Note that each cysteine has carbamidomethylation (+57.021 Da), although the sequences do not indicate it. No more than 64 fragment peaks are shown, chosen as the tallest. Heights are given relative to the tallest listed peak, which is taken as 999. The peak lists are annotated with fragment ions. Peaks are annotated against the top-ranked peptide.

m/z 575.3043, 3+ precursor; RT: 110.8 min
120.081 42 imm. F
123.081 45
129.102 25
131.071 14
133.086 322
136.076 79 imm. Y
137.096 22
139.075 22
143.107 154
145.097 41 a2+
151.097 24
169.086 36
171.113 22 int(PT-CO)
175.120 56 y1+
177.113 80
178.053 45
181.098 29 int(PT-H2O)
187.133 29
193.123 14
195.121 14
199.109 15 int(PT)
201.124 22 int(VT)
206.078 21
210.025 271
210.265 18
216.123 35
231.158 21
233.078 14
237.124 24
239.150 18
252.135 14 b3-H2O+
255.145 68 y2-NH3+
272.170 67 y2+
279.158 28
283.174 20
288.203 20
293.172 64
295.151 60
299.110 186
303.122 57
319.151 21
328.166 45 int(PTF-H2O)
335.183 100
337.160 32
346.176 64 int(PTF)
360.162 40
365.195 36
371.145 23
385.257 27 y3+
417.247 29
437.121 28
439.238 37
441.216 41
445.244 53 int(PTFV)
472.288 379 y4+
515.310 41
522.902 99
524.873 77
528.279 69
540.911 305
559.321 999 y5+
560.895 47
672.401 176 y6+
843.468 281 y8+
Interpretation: TAPTFVTYGNLSSLPR
P(correct): 90%
Modified residues: none
Monoisotopic mass: 1722.8941 Da
Precursor mass error: -1.7 ppm
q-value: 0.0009
Organism: Chlamydomonas reinhardtii
Measured neutral mass: 1722.891 Da
Residues whose order the peaks leave open: T1-Y8, G9-N10

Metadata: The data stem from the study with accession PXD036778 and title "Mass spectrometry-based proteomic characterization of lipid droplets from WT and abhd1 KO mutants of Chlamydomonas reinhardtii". The biological material was derived from Chlamydomonas reinhardtii. Lipid droplets were isolated from nitrogen-starved Chlamydomonas reinhardtii wild type and two abhd1 insertional knockout mutants. Label-free proteomics compares the LD protein composition between the mutants and wild type, with three replicates each. Proteolysis: trypsin. The peptides were measured on Q Exactive HF.